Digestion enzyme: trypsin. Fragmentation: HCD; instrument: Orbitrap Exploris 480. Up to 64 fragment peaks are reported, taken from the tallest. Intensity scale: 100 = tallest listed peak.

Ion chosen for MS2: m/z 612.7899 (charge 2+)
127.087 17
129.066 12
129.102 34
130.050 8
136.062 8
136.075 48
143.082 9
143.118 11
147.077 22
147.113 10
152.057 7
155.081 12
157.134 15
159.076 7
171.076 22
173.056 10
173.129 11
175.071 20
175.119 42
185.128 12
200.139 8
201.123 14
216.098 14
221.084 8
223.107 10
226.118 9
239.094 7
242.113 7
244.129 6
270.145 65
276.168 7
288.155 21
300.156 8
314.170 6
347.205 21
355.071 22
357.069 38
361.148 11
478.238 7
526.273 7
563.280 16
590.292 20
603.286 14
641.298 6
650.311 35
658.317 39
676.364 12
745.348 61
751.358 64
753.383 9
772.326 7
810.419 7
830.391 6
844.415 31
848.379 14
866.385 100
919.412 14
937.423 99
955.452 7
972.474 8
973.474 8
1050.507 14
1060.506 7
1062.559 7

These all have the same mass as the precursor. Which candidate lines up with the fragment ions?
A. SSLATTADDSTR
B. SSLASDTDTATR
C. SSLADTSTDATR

C (SSLADTSTDATR). Matching b and y ions: 7 for A, 9 for B and 11 for C.

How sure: 0.99
Assignments:
866.385: y8
937.423: y9
270.145: b3-H2O
751.358: y7
175.119: y1
650.311: y6
147.077: a2
288.155: b3
347.205: y3
175.071: b2
563.280: y5
157.134: internal-LA-CO
848.379: y8-H2O
201.123: internal-SL
1050.507: y10
919.412: y9-H2O
185.128: internal-LA
173.129: internal-SL-CO
300.156: internal-LAD
276.168: y2